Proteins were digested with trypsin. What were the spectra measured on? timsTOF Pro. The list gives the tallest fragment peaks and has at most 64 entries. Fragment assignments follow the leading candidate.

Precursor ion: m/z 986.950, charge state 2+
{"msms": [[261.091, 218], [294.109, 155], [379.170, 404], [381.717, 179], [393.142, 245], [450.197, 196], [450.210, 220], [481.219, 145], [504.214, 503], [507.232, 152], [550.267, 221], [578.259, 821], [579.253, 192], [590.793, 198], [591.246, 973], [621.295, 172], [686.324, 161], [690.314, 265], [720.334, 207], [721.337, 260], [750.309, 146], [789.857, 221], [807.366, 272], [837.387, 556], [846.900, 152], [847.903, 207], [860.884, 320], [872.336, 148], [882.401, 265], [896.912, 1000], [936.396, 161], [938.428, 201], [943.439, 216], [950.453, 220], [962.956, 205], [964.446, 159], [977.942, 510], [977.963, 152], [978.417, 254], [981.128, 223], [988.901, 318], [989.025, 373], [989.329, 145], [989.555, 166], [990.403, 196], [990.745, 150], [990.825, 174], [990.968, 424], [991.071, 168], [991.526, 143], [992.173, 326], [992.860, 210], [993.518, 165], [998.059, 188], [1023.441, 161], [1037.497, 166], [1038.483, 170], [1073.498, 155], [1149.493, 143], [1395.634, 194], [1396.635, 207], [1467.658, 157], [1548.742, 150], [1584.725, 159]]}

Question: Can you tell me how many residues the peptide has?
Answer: Peptide length = 20 residues.

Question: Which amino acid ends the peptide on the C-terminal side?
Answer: Residue: tyrosine (Y).

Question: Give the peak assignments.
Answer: {"y5": 591.246, "b7": 578.259, "y7": 837.387, "y4": 504.214, "b4": 379.170, "b18²⁺": 860.884, "b10": 807.366, "y6": 690.314, "a7": 550.267, "b5": 450.210, "y8": 950.453, "b9": 720.334, "y13+i": 1396.635, "y19²⁺": 938.428, "y13": 1395.634, "y9": 1037.497, "b11": 936.396, "b12": 1023.441, "b6": 507.232, "precursor-H2O²⁺": 977.963, "y10-NH3": 1149.493}

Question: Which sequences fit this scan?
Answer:
1. PSGHAGAAASESLFVSNHAY (high)

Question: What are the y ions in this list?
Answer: y4, y5, y6, y7, y8, y9, y13 and y19.